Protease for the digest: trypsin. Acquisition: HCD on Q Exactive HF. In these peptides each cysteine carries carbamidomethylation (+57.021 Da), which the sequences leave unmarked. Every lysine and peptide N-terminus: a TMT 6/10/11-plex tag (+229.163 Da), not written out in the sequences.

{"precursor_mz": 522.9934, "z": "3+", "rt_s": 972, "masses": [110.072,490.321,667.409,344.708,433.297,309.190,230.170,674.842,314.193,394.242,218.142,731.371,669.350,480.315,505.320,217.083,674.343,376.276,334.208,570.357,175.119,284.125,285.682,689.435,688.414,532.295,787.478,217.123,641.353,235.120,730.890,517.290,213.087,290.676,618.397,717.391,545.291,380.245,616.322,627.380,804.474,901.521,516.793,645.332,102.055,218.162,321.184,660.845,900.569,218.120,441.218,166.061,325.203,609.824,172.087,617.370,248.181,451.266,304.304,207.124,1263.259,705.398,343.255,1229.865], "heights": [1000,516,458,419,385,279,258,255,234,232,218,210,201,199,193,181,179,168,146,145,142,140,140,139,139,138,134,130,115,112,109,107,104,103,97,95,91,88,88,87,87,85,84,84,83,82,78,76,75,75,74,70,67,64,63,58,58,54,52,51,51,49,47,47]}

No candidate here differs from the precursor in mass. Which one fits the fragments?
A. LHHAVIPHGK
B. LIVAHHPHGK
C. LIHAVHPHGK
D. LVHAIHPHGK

Option A, LHHAVIPHGK. Match counts for b and y ions: 15 for A, 9 for B, 9 for C and 9 for D.

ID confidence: 99%
Identified fragments: immonium H at 110.072; int PH-CO at 207.124; cleaved tag at 230.170; int PH at 235.120; y3++ at 285.682; b3++ at 309.190; y4++ at 334.208; b1 at 343.255; b4++ at 344.708; y1 at 376.276; b5++ at 394.242; y2 at 433.297; b2 at 480.315; y3 at 570.357; b3 at 617.370; y4 at 667.409; b4 at 688.414; b5 at 787.478; b6 at 900.569